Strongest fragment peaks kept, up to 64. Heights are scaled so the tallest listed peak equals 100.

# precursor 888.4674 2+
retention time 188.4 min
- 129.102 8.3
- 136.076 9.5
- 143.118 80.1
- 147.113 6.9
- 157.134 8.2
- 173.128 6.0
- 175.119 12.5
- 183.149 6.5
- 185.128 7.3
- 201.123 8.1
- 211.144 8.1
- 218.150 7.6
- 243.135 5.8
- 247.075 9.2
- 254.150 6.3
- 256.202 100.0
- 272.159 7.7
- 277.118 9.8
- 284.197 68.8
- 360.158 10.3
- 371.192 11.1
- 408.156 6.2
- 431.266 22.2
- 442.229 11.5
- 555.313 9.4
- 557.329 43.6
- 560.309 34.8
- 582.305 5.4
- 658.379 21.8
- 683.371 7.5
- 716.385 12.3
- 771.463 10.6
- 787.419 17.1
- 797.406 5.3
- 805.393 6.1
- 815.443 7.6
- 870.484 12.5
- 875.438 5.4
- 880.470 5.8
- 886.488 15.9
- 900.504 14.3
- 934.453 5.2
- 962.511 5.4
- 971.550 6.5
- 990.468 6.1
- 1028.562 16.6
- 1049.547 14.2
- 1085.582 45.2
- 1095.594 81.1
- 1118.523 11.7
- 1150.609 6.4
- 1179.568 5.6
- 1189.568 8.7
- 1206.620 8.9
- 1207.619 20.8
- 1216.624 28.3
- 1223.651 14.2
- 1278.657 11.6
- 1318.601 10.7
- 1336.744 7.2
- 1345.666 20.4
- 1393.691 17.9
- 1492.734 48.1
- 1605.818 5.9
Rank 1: (cam)-ILFEMGGAEITPEIAK, more likely than not, 80%
Neutral mass: 1774.920 Da
Peaks accounted for:
147.113  y1
218.150  y2
557.329  y5
658.379  y6
771.463  y7
900.504  y8
971.550  y9
1028.562  y10
1085.582  y11
1216.624  y12
1345.666  y13
1492.734  y14
1605.818  y15
284.197  b2
431.266  b3
560.309  b4
805.393  b7
129.102  y1-H2O
201.123  y2-NH3
143.118  a1
256.202  a2
157.134  internal IA-CO
185.128  internal IA
243.135  internal EI
277.118  internal FE
371.192  internal GAEI
408.156  internal FEM

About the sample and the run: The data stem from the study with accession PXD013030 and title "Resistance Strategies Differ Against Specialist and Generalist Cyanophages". Sample conditions: organism: Synechococcus; treatment: uninfected. Enzymatic digestion was performed using trypsin. Acquired on Q Exactive with HCD.